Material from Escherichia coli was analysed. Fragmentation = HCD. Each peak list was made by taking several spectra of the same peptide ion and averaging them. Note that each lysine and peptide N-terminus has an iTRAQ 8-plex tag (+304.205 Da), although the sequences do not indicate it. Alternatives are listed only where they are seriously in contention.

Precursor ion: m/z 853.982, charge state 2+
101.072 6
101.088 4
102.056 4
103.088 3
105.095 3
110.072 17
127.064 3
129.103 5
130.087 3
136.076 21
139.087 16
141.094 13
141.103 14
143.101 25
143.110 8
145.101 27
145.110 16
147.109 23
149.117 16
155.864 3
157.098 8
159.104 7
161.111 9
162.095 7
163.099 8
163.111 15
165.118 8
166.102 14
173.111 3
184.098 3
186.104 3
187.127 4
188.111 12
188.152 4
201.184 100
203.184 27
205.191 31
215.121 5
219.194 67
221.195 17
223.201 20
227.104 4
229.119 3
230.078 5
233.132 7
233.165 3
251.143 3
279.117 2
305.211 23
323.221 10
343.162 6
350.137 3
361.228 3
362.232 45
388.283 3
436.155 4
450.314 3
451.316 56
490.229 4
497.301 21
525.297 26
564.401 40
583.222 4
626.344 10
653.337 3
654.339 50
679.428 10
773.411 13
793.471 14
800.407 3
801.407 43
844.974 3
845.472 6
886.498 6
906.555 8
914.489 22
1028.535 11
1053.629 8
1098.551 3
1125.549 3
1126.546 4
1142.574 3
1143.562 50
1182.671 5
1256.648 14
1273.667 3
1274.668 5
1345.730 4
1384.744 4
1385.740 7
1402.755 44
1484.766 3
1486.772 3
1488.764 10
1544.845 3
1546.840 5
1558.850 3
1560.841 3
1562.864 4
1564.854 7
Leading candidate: GYEFINDIK [99%]
Mods: only the fixed ones
Molecular formula: C65[13C]14H123N17[15N]2O22
Calculated mass: 1705.9500 Da
Backbone bonds with an ion: 8 of 8
Species: Escherichia coli
Residues whose order the peaks leave open: none
Ions assigned: 102.056 Imm-E | 136.076 Imm-Y | 305.211 whole tag | 343.162 int. IND | 362.232 b1 | 451.316 y1 | 490.229 int. FIND | 497.301 a2 | 525.297 b2 | 564.401 y2 | 626.344 a3 | 654.339 b3 | 679.428 y3 | 773.411 a4 | 793.471 y4 | 801.407 b4 | 844.974 precursor-H2O²⁺ | 845.472 precursor-NH3²⁺ | 886.498 a5 | 906.555 y5 | 914.489 b5 | 1028.535 b6 | 1053.629 y6 | 1125.549 b7-H2O | 1126.546 b7-H2O isotope | 1143.562 b7 | 1182.671 y7 | 1256.648 b8 | 1345.730 y8